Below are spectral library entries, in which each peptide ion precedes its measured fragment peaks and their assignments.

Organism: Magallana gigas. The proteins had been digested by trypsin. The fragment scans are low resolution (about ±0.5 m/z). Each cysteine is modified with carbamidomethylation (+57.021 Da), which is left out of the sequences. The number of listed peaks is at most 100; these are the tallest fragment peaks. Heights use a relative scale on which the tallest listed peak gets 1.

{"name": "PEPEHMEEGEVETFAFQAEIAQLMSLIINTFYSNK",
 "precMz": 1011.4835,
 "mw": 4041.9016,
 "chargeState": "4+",
 "Mz": [511.33,624.49,658.19,697.72,740.23,748.11,759.46,792.22,807.74,812.58,813.55,821.76,856.70,857.51,872.24,873.54,874.62,900.69,902.71,904.45,906.76,908.55,930.81,931.46,938.62,945.02,966.92,969.43,970.43,975.27,976.27,977.66,979.00,980.60,985.54,986.49,987.51,991.60,993.76,994.52,995.79,1000.30,1020.13,1030.35,1037.28,1074.26,1082.60,1083.48,1084.86,1094.38,1094.99,1095.85,1099.67,1100.56,1102.74,1107.62,1121.69,1123.48,1124.19,1129.29,1130.08,1143.56,1150.82,1151.81,1165.74,1166.87,1167.69,1170.10,1172.47,1173.24,1179.11,1185.24,1186.63,1187.67,1212.54,1218.47,1232.67,1233.41,1242.68,1250.86,1251.66,1266.63,1275.80,1283.63,1299.62,1307.36,1308.39,1372.60,1373.33,1379.79,1407.53,1408.20,1417.26,1465.16,1472.92,1520.76,1529.89,1530.85,1585.75,1684.77],
 "i": [0.61,0.20,0.52,0.27,0.21,0.68,0.31,0.25,0.26,0.28,0.23,0.62,0.79,0.91,0.53,0.78,0.37,0.20,0.26,0.23,0.21,0.26,0.67,0.36,0.20,0.35,0.20,0.32,0.29,0.24,0.26,0.23,0.28,0.21,0.36,1.00,0.66,0.20,0.25,0.48,0.46,0.21,0.37,0.30,0.34,0.21,0.21,0.30,0.32,0.23,0.20,0.23,0.62,0.33,0.20,0.29,0.20,0.60,0.62,0.65,0.65,0.28,0.43,0.49,0.20,0.60,0.27,0.30,0.88,0.53,0.57,0.20,0.63,0.26,0.38,0.24,0.40,0.85,0.45,0.82,0.24,0.24,0.27,0.21,0.44,0.47,0.43,0.27,0.24,0.43,0.65,0.47,0.22,0.22,0.38,0.20,0.39,0.21,0.26,0.28],
 "ann": ["y4","","y5","","","b13++","y6","","","","","","","","","y7","y7 13C","","","","","","","","","","","","","","","","","","","y8","y8 13C","","","b17++","","","","b18++","","","y9-NH3","","","b19++","","","y9","y9 13C","","","","","","","","","","","","","","","","","","","b21++","","y10","","","","","b22++","","","","","y11","b23++","","b24++","","","","","","","b26++","","","","b28++",""]}
Conf.: 99%

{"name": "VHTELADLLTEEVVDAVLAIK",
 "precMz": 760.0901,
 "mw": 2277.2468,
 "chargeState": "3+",
 "Mz": [331.40,444.37,445.54,538.51,543.48,547.73,603.10,612.02,614.48,615.50,619.63,661.33,667.24,667.96,669.19,670.00,676.54,682.19,694.42,703.62,712.50,715.66,717.05,718.09,719.13,724.65,725.81,726.52,729.47,730.54,732.53,738.27,739.19,742.34,743.32,744.41,747.29,748.41,751.12,766.40,767.13,775.49,792.44,794.35,805.70,822.34,823.78,828.53,829.59,833.09,834.11,837.52,846.11,859.71,861.66,862.74,868.74,871.53,879.30,895.31,903.70,904.51,908.85,909.56,916.40,917.30,918.21,919.09,927.59,928.63,935.79,936.47,941.95,942.91,960.67,962.58,965.71,966.63,974.68,975.52,979.49,980.37,992.43,993.52,996.75,997.61,1001.26,1002.18,1010.22,1011.00,1017.11,1039.66,1053.04,1056.61,1057.77,1058.63,1066.77,1067.57,1093.59,1286.80],
 "i": [0.09,0.15,0.04,0.03,0.08,0.03,0.07,0.04,0.08,0.04,0.03,0.03,0.05,0.04,0.03,0.04,0.22,0.03,0.03,0.05,0.05,0.03,0.15,0.03,0.04,0.03,0.19,0.18,0.33,0.09,0.03,0.04,0.04,0.06,0.04,0.04,0.03,0.23,0.06,0.03,0.04,0.07,0.04,0.03,0.03,0.05,0.03,0.36,0.11,0.16,0.07,0.03,0.03,0.06,0.06,0.04,0.15,0.05,0.07,0.03,0.06,0.05,0.07,0.08,0.03,0.04,0.39,0.07,0.13,0.06,0.04,0.03,1.00,0.13,0.05,0.07,0.12,0.03,0.48,0.09,0.05,0.03,0.09,0.06,0.04,0.07,0.11,0.04,0.38,0.09,0.03,0.04,0.07,0.09,0.16,0.05,0.80,0.28,0.04,0.03],
 "ann": ["y3","y4","y4 13C","","y5","","","","y6","y6 13C","","","","","","","b12++","","","","","","b13-H2O++","","","","b13++","","y7","y7 13C","","","","","","","","","","b7","","","","","","","","y8","y8 13C","b15++","","","","","","","b16++","","","","","","","","","","b17++","","y9","y9 13C","","","","","","","b18-H2O++","","b18++","","","","b9","b9 13C","","","b19-H2O++","","b19++","","","","","y10","b20-H2O++","","b20++","","b10","y12"]}
Conf.: 99%

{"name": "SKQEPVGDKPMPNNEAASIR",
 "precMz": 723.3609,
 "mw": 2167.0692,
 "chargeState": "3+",
 "Mz": [285.20,344.28,438.32,455.26,456.39,473.27,478.24,486.37,497.31,517.33,523.42,566.30,581.10,581.83,590.38,599.52,600.42,601.35,606.22,608.22,609.60,616.96,640.51,645.69,646.51,650.69,651.39,658.35,659.44,661.52,664.57,665.64,669.43,670.41,674.39,675.39,678.38,679.14,682.05,683.09,683.81,685.49,687.75,688.60,689.52,690.66,691.49,694.19,694.84,695.61,696.57,698.79,699.55,701.84,705.26,706.38,709.15,711.31,712.03,712.69,714.17,714.88,750.72,751.47,767.64,787.45,792.24,800.02,822.19,826.50,831.73,833.73,839.62,841.39,848.65,849.49,883.98,885.19,904.15,904.90,913.22,913.98,941.02,954.10,959.57,968.59,969.48,971.53,972.48,975.73,977.19,978.01,984.66,985.64,987.48,1006.37,1161.45,1162.40,1199.49,1200.59],
 "i": [0.03,0.03,0.04,0.06,0.03,0.07,0.06,0.09,0.04,0.07,0.03,0.03,0.22,0.10,0.03,0.04,0.06,0.03,0.09,0.05,0.04,0.27,0.06,0.10,0.03,0.04,0.04,0.03,0.03,0.04,0.23,0.06,0.04,0.06,0.05,0.05,0.04,0.03,0.04,0.05,0.07,0.04,0.07,0.15,0.12,0.10,0.13,0.03,0.07,0.04,0.03,0.04,0.20,0.09,0.38,0.17,0.04,0.12,0.07,0.04,0.19,0.12,0.10,0.05,0.03,0.05,0.03,0.05,0.03,0.04,0.04,0.07,0.08,0.06,1.00,0.22,0.04,0.04,0.20,0.05,0.29,0.09,0.04,0.06,0.03,0.43,0.13,0.18,0.03,0.04,0.33,0.10,0.11,0.03,0.03,0.03,0.12,0.03,0.10,0.05],
 "ann": ["","b3","","b4-H2O","","b4","","y9++","","y5","","","","","","","","","","","","","","","","","","","","","y12++","","b6","","","","","","","","","","","","","","","","","","","","","","b13++","","","","","","","","y14++","","","","","","","","","","y16-H2O++","b8","y16++","","","","y17-H2O++","","y17++","","","","","","","y9","y9 13C","","y18++","","","","","","","","y11","y11 13C"]}
Conf.: 99%

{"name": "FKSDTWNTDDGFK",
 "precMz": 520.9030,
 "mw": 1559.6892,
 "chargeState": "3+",
 "Mz": [199.19,227.18,276.21,284.24,332.64,341.72,351.35,360.11,360.86,369.36,374.36,383.31,389.92,398.88,407.24,426.23,431.44,433.35,435.07,435.82,440.32,444.88,465.36,466.29,471.18,474.29,478.42,481.89,482.95,484.28,488.32,489.09,490.54,491.53,494.44,497.66,498.32,500.12,500.88,502.32,503.30,505.32,509.12,510.37,511.17,511.93,513.00,514.25,514.91,541.32,548.28,559.04,561.14,568.60,576.92,579.33,580.53,581.32,582.31,595.44,600.25,603.39,612.47,617.47,618.43,625.40,630.81,634.39,635.60,636.43,640.35,643.41,649.51,658.55,667.04,667.93,669.05,672.37,678.42,682.21,683.28,689.86,698.46,699.36,723.48,724.45,755.48,756.35,757.35,765.31,766.34,778.27,779.31,780.31,796.35,797.30,868.35,869.39,870.36,879.35],
 "i": [0.05,0.08,0.05,0.03,0.02,0.04,0.03,0.04,0.05,0.21,0.09,0.40,0.21,0.10,0.03,0.02,0.06,0.03,0.14,0.05,0.11,0.02,0.03,0.03,0.02,0.03,0.02,0.04,0.08,0.07,0.02,0.02,0.06,0.07,0.07,0.03,0.04,0.11,0.03,0.07,0.05,0.04,0.54,0.03,0.07,0.14,0.03,0.06,0.03,0.07,0.02,0.03,0.02,0.03,0.10,0.10,0.07,0.12,0.03,0.04,0.03,0.04,0.06,0.13,0.05,0.02,0.03,0.12,0.03,0.04,0.02,0.03,0.05,0.03,1.00,0.25,0.02,0.03,0.03,0.12,0.04,0.02,0.05,0.05,0.09,0.04,0.04,0.08,0.03,0.13,0.05,0.18,0.12,0.03,0.19,0.05,0.03,0.17,0.06,0.03],
 "ann": ["","","","","","","","","","","b6-H2O++","b6++","y7-H2O++","y7++","","","","","","","b7++","","","","","","","","","","","","","","","","","","","","","","","","","","","","","","","","","","","b5","","y5","y5 13C","","","","","","","","","b11++ or y11-H2O++","","","","","","","","","","","","y6","y6 13C","","","","","","","","","b6","b6 13C","","","","y7","y7 13C","","","","b7"]}
Conf.: 99%